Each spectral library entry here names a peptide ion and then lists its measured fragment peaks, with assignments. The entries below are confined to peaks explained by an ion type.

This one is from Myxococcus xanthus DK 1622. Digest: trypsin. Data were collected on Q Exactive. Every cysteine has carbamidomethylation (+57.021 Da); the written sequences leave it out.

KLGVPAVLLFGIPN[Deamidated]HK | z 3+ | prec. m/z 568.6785
891.6037 [18] b9 / 813.4241 [51] y7 / 778.5191 [61] b8
666.3535 [30] y6 / 665.4346 [69] b7 / 637.4406 [4] a7
609.3352 [4] y5 / 566.3675 [33] b6 / 496.2515 [100] y4
478.3033 [8] b5-NH3 / 478.2416 [22] y4-H2O / 398.2760 [18] b4
381.2511 [16] b4-NH3 / 350.1447 [17] int. PN[Deamidated]H / 318.1821 [9] int. LFG
284.1715 [61] y2 / 282.1819 [4] b3-NH3 / 268.1647 [21] int. VPA
266.1615 [20] y2-H2O / 261.1597 [4] int. LF / 233.1641 [14] int. LF-CO
211.1447 [27] int. IP / 183.1494 [81] int. IP-CO / 171.1130 [9] int. LG
169.0973 [28] int. PA / 147.1132 [14] y1 / 143.1185 [7] int. LG-CO
141.1024 [21] b3-H2O++ / 130.0865 [9] y1-NH3 / 129.1025 [46] y1-H2O
120.0811 [88] immonium F
Probability correct: 99%